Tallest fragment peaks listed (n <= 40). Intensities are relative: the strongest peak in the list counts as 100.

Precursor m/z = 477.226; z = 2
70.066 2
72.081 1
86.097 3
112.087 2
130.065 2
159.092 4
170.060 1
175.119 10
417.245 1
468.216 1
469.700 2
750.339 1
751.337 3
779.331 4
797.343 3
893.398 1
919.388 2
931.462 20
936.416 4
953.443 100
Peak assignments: none made
Best hit: unknown
Neutral mass: 952.437 Da

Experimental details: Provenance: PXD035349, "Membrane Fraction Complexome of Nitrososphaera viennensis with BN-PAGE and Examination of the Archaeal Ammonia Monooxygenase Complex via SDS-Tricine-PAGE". The sample was obtained from Nitrososphaera viennensis EN76. Conditions of this sample: strain: EN76; material: membrane fraction; medium: freshwater medium with ammonium chloride and pyruvate; setting: continuous bioreactor culture; extract: n-dodecyl-beta-D-maltoside solubilised membrane proteins, gel bands. The digesting enzyme was trypsin. Measured on Q Exactive HF. These are deconvoluted peaks, so an ion of higher charge, the precursor included, can appear at its 1+ m/z.